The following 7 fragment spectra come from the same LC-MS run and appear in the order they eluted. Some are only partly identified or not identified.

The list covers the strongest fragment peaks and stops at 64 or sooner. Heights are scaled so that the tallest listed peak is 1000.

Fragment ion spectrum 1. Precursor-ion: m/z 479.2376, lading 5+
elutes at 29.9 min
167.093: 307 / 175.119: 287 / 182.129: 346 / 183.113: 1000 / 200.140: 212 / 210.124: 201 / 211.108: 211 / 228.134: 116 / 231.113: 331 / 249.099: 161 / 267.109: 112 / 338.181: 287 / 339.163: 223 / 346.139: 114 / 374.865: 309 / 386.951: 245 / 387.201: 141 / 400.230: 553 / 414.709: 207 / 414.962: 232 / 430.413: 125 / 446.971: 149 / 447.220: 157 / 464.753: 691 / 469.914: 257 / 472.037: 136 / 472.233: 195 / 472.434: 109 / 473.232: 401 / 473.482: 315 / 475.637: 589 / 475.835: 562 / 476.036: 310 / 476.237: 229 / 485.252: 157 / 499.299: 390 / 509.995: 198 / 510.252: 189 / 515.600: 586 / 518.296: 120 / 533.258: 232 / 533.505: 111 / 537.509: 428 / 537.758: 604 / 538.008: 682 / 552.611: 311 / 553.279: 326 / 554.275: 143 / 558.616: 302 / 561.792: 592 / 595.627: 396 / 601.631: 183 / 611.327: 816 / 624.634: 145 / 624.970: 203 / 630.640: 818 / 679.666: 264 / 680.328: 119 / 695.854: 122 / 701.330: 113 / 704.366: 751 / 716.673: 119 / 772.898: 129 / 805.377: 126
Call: QVQFSEEHWVH[Carbamidomethyl]ESGRPVQR, 0.75
Peak labels: 175.119 y1+ +R; 499.299 y4+ +PVQ; 400.230 y7++ +SGR; 464.753 y8++ +E; 561.792 y9++ +H[Carbamidomethyl]; 374.865 y9+++; 611.327 y10++ +V; 704.366 y11++ +W; 469.914 y11+++; 772.898 y12++ +H; 515.600 y12+++; 558.616 y13+++ +E; 601.631 y14+++ +E; 630.640 y15+++ +S; 679.666 y16+++ +F; 228.134 b2+ +QV; 553.279 y9-NH3++; 695.854 y11-NH3++; 210.124 b2-H2O+; 211.108 b2-NH3+; 338.181 b3-H2O+; 339.163 b3-NH3+; 485.252 b4-H2O+; 701.330 b6-H2O+; 200.140 a2+; 475.637 precursor-H2O^5; 475.835 precursor-NH3^5; 249.099 EH-H2O internal; 267.109 EH internal; 476.036 precursor-NH3^5 isotope; 476.237 precursor-NH3^5 2nd isotope

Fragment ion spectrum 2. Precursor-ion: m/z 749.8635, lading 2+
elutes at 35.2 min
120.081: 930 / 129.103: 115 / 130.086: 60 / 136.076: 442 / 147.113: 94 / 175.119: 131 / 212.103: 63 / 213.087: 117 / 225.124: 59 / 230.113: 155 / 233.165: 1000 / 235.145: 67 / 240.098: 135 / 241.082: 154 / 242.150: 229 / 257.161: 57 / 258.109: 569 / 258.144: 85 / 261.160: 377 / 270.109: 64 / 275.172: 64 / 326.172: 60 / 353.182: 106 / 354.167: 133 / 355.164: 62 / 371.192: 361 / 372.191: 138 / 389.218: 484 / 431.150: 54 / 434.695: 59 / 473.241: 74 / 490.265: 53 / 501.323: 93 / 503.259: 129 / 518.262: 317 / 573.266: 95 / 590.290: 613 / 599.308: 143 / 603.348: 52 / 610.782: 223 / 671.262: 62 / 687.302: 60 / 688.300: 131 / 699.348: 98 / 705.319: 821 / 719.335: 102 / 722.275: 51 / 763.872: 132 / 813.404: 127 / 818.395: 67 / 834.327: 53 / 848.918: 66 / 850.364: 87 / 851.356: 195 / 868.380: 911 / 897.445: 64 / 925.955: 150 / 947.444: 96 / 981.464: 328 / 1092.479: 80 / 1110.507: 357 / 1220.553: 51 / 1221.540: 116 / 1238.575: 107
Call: FLQEIYN[Deamidated]SNNQK, 0.98
From protein: Fibrinogen gamma chain (FGG, A0A8D1JIK3) | Protein's organism: Sus scrofa
Peak labels: 147.113 y1+ +K; 275.172 y2+ +Q; 503.259 y4+ +NN; 590.290 y5+ +S; 705.319 y6+ +N[Deamidated]; 868.380 y7+ +Y; 434.695 y7++; 981.464 y8+ +I; 1238.575 y10+ +QE; 261.160 b2+ +FL; 389.218 b3+ +Q; 518.262 b4+ +E; 1110.507 b9+; 129.103 y1-H2O+; 130.086 y1-NH3+; 257.161 y2-H2O+; 258.144 y2-NH3+; 573.266 y5-NH3+; 687.302 y6-H2O+; 850.364 y7-H2O+; 851.356 y7-NH3+; 1220.553 y10-H2O+; 1221.540 y10-NH3+; 610.782 y10-H2O++; 372.191 b3-NH3+; 233.165 a2+; 490.265 a4+; 230.113 QE-CO internal; 240.098 QE-H2O internal; 242.150 LQ internal; 258.109 QE internal; 353.182 LQE-H2O internal; 371.192 LQE internal; 431.150 N[Deamidated]SNN internal; 120.081 immonium F; 136.076 immonium Y

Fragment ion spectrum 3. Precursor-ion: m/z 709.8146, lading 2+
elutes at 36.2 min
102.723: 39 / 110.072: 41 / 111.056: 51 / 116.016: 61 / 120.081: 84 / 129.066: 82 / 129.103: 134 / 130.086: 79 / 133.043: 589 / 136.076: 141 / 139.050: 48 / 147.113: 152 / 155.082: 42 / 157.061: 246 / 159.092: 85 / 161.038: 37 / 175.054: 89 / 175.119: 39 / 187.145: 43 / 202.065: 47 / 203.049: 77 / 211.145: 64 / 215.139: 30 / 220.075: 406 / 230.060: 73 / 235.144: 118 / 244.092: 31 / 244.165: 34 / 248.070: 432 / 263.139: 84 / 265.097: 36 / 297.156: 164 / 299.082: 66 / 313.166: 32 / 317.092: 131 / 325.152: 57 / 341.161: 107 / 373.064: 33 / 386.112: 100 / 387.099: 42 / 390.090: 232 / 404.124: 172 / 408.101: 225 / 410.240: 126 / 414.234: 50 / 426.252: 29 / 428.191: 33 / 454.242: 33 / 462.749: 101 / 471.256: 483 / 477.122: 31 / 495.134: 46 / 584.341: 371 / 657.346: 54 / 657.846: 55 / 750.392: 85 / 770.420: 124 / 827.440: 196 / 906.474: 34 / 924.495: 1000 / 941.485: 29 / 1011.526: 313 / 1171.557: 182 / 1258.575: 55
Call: C[Carbamidomethyl]SC[Carbamidomethyl]SPGWIGD[Dehydrated]GIK, 0.85
Peak labels: 147.113 y1+ +K; 414.234 y4+ +D[Dehydrated]GI; 471.256 y5+ +G; 584.341 y6+ +I; 770.420 y7+ +W; 827.440 y8+ +G; 924.495 y9+ +P; 462.749 y9++; 1011.526 y10+ +S; 1171.557 y11+ +C[Carbamidomethyl]; 248.070 b2+ +C[Carbamidomethyl]S; 408.101 b3+ +C[Carbamidomethyl]; 495.134 b4+ +S; 129.103 y1-H2O+; 130.086 y1-NH3+; 454.242 y9-NH3++; 230.060 b2-H2O+; 390.090 b3-H2O+; 477.122 b4-H2O+; 133.043 a1+; 220.075 a2+; 155.082 PG internal; 325.152 IGD[Dehydrated]G internal; 341.161 PGW internal; 428.191 SPGW internal; 159.092 immonium W

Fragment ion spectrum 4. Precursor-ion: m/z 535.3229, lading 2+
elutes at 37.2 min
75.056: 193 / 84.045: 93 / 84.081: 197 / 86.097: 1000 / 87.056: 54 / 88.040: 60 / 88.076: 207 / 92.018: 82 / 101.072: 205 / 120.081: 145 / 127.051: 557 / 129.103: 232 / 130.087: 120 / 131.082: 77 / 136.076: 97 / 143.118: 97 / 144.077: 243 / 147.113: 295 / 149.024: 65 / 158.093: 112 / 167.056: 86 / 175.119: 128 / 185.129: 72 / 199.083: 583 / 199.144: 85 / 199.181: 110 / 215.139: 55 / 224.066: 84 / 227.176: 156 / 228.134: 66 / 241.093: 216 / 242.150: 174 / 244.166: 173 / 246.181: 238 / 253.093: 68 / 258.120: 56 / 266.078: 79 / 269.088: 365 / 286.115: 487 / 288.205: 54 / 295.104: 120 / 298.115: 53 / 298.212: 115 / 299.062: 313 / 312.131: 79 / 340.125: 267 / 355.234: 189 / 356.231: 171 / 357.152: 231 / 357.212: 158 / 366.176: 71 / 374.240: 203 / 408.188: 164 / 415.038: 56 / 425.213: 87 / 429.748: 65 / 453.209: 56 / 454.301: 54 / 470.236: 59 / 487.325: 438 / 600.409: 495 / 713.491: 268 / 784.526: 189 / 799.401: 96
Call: [Carbamidomethyl]-NNALLLQVK, 0.55
Peak labels: 147.113 y1+ +K; 246.181 y2+ +V; 374.240 y3+ +Q; 487.325 y4+ +L; 244.166 y4++; 600.409 y5+ +L; 713.491 y6+ +L; 784.526 y7+ +A; 286.115 b2+ +[Carbamidomethyl]-NN; 357.152 b3+ +A; 470.236 b4+ +L; 129.103 y1-H2O+; 130.087 y1-NH3+; 356.231 y3-H2O+; 357.212 y3-NH3+; 269.088 b2-NH3+; 340.125 b3-NH3+; 453.209 b4-NH3+; 144.077 a1+; 258.120 a2+; 185.129 AL internal; 199.181 LL-CO internal; 227.176 LL internal; 228.134 QV internal; 242.150 LQ internal; 298.212 ALL internal; 355.234 LLQ internal; 454.301 LLQV internal; 84.045 immonium Q-NH3; 84.081 immonium K-NH3; 86.097 immonium L/I; 87.056 immonium N; 101.072 immonium Q

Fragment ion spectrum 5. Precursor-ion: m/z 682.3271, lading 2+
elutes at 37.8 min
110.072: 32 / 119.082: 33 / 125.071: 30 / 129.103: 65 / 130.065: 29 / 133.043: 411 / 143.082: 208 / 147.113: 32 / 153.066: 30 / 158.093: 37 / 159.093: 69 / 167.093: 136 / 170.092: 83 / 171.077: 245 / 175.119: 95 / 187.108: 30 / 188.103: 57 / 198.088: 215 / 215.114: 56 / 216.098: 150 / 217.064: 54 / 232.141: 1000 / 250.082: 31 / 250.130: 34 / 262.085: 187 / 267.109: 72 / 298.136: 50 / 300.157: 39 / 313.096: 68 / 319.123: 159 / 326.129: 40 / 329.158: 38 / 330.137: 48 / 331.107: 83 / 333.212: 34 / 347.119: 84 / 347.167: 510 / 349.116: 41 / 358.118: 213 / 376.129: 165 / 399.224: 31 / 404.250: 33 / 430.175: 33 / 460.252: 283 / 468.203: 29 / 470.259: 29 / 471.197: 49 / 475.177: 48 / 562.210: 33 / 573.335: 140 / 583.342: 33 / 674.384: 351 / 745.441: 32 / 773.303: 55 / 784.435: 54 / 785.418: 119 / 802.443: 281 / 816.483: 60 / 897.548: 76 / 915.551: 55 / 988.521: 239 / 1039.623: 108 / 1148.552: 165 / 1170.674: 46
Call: [Carbamidomethyl]-GTC[Carbamidomethyl]WQTIIDGR, 0.70
Peak labels: 175.119 y1+ +R; 232.141 y2+ +G; 347.167 y3+ +D; 460.252 y4+ +I; 573.335 y5+ +I; 674.384 y6+ +T; 802.443 y7+ +Q; 988.521 y8+ +W; 1148.552 y9+ +C[Carbamidomethyl]; 216.098 b2+ +[Carbamidomethyl]-GT; 376.129 b3+ +C[Carbamidomethyl]; 562.210 b4+ +W; 158.093 y1-NH3+; 215.114 y2-NH3+; 329.158 y3-H2O+; 330.137 y3-NH3+; 784.435 y7-H2O+; 785.418 y7-NH3+; 198.088 b2-H2O+; 358.118 b3-H2O+; 773.303 b6-H2O+; 188.103 a2+; 262.085 TC[Carbamidomethyl] internal; 319.123 C[Carbamidomethyl]W-CO internal; 347.119 C[Carbamidomethyl]W internal; 399.224 IIDG internal; 475.177 C[Carbamidomethyl]WQ internal; 133.043 immonium C(cam); 159.093 immonium W

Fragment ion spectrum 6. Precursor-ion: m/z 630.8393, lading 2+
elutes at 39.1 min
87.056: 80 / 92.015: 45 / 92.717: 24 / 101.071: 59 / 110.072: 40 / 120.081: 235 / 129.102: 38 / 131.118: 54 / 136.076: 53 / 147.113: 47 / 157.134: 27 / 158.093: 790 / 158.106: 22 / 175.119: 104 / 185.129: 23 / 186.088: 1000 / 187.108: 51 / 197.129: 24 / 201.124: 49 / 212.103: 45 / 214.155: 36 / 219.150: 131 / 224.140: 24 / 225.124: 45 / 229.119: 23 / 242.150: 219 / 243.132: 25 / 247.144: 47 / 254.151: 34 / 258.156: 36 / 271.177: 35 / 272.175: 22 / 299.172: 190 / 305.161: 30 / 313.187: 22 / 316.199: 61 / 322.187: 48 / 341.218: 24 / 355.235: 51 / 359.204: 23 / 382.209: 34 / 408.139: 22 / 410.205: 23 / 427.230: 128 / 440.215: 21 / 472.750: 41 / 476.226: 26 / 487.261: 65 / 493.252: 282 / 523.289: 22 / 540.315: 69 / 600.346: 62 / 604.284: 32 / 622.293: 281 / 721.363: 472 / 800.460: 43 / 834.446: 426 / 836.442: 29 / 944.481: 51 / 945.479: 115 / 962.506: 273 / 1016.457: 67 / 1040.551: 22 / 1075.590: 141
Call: [Carbamidomethyl]-GALQLVEGNFR, 0.65
Peak labels: 175.119 y1+ +R; 322.187 y2+ +F; 493.252 y4+ +GN; 622.293 y5+ +E; 721.363 y6+ +V; 834.446 y7+ +L; 962.506 y8+ +Q; 1075.590 y9+ +L; 186.088 b2+ +[Carbamidomethyl]-GA; 299.172 b3+ +L; 427.230 b4+ +Q; 540.315 b5+ +L; 305.161 y2-NH3+; 476.226 y4-NH3+; 604.284 y5-H2O+; 945.479 y8-NH3+; 472.750 y8-H2O++; 410.205 b4-NH3+; 523.289 b5-NH3+; 87.056 a1+; 158.093 a2+; 271.177 a3+; 157.134 AL-CO internal; 185.129 AL internal; 201.124 VE-CO internal; 214.155 LQ-CO internal; 229.119 VE internal; 242.150 LQ internal; 313.187 ALQ internal; 341.218 QLV internal; 355.235 LQL internal; 101.071 immonium Q; 120.081 immonium F

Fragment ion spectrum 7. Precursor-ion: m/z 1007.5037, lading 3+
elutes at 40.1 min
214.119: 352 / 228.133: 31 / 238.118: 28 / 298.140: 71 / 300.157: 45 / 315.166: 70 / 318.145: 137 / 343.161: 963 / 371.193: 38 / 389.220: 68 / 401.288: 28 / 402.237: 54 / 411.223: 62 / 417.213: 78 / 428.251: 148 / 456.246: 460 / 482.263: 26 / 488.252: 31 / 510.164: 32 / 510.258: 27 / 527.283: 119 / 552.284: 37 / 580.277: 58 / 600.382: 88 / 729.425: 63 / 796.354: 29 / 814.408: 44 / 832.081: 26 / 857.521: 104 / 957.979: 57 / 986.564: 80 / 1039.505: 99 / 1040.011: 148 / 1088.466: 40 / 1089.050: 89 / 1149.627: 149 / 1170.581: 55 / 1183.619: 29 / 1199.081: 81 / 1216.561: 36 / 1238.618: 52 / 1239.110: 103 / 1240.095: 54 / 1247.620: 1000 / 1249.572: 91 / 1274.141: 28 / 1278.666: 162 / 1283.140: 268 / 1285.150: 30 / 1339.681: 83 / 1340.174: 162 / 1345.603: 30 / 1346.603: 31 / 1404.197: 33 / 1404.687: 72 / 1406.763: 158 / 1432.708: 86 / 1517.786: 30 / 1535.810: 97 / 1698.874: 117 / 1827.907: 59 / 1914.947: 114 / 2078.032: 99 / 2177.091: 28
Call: no peptide assigned

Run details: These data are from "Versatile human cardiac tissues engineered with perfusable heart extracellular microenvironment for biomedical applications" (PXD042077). The sample under study is from Sus scrofa domesticus. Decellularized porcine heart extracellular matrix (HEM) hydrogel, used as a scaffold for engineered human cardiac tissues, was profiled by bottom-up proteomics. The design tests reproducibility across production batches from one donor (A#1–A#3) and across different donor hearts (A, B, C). Sample conditions: material: decellularized heart extracellular matrix hydrogel. Peptides were produced with trypsin as the protease. Fragmentation: HCD; instrument: Q Exactive HF.